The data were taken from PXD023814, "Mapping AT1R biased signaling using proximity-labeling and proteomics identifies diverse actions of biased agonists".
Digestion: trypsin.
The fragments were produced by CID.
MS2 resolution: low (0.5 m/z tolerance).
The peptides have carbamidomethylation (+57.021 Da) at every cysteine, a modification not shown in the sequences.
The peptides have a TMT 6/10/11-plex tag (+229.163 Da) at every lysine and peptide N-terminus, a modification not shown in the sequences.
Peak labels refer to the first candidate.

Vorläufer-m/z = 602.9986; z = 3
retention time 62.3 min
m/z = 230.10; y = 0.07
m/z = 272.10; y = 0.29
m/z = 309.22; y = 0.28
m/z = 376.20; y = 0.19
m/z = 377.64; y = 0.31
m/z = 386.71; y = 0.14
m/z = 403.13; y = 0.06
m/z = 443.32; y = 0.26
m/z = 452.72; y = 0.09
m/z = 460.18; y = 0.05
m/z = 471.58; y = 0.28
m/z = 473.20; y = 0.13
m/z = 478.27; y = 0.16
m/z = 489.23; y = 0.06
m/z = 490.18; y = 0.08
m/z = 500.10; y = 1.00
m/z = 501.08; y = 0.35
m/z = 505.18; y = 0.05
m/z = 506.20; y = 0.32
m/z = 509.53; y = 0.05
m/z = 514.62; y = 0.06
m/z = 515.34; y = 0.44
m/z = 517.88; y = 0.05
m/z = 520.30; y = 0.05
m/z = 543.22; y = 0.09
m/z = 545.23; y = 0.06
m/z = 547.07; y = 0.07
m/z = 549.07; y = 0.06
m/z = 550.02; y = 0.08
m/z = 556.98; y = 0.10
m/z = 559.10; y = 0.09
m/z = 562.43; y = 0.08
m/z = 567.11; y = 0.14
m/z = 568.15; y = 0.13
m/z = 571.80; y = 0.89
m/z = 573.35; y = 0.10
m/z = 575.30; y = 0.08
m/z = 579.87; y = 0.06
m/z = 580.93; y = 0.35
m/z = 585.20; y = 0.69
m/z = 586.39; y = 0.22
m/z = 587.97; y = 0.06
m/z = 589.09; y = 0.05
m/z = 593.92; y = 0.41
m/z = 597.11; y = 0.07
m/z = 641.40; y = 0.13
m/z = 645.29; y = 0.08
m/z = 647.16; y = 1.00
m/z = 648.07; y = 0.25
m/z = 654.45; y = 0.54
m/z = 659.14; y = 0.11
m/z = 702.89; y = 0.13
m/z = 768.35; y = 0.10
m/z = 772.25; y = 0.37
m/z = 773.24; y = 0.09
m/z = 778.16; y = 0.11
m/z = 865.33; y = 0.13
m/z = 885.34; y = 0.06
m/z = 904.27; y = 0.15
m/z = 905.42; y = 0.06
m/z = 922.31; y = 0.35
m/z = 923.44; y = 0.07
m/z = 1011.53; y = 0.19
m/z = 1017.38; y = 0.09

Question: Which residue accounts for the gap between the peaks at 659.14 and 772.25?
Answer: That is a gap of 113.11, so it matches leucine or isoleucine (L/I) (residue mass 113.08).

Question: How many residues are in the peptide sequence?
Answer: A total of 15 residues.

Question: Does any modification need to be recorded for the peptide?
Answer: The answer is no.

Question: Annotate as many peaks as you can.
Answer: 272.10 = y2, 403.13 = y3, 443.32 = b7++, 452.72 = y8-H2O++, 471.58 = b8++, 473.20 = a3, 500.10 = y4, 501.08 = y4 iso1, 506.20 = b9-H2O++, 515.34 = b9++, 571.80 = b10-H2O++, 580.93 = b10++, 597.11 = parent-H2O+++, 647.16 = y5, 648.07 = y5 iso1, 654.45 = b11++, 659.14 = b5, 702.89 = b12++, 768.35 = b13++, 772.25 = b6, 773.24 = b6 iso1, 778.16 = y6, 865.33 = y7, 885.34 = b7, 922.31 = y8, 923.44 = y8 iso1, 1011.53 = b9-H2O

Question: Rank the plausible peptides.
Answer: ALSASLLGSMFPMPR, 99%

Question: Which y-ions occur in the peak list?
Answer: y2, y3, y4, y5, y6, y7 and y8.

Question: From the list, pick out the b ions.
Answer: b5, b6, b7, b8, b9, b10, b11, b12 and b13.

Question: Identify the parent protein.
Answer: High affinity cationic amino acid transporter 1 (SLC7A1, P30825), residues 346 to 360.